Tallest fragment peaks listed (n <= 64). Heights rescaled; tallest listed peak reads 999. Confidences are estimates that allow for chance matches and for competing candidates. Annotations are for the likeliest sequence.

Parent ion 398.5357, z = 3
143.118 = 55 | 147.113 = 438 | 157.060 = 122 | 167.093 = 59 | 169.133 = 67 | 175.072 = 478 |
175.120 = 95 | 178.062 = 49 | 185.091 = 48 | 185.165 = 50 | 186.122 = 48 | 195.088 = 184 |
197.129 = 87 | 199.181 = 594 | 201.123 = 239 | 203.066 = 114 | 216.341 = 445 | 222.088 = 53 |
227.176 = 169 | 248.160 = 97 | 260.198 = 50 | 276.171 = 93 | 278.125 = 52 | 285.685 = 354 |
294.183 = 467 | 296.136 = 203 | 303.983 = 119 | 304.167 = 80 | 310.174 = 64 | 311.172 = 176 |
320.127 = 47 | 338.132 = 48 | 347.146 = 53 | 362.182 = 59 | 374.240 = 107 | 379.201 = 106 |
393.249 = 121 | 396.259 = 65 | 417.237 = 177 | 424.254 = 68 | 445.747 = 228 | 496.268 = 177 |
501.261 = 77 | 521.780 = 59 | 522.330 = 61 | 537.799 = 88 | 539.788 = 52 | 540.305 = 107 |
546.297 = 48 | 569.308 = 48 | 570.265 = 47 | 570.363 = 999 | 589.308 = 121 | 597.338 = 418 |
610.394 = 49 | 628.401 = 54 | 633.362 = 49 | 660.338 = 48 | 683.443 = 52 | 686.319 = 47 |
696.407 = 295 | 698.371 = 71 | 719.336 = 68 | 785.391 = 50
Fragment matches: 147.113 = y(1)+; 175.072 = a(2)+; 197.129 = y(3)++; 203.066 = b(2)+; 276.171 = y(2)-H2O+; 278.125 = TGH-H2O internal; 294.183 = y(2)+; 296.136 = TGH internal; 304.167 = VGF internal; 393.249 = y(3)+; 417.237 = y(7)++; 445.747 = y(8)++; 496.268 = y(9)++; 539.788 = y(10)++; 597.338 = y(5)+; 696.407 = y(6)+
Leading candidate: DSTGHVGFVFK
Est. probability: 99%
Modified residues: none
Elemental formula: C55H80N14O16
Cleavages seen: 9 of 10
Protein match: Syndecan binding protein (SDCBP, A0AAA9SP21)
Position in protein: 266-276
Taxon: Bos taurus
Observed mass: 1192.585 Da

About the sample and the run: Organism of origin: Bos taurus. The sample: material: testes parenchyma. Protease for the digest: trypsin. Fragmentation by HCD; spectra measured on Q Exactive.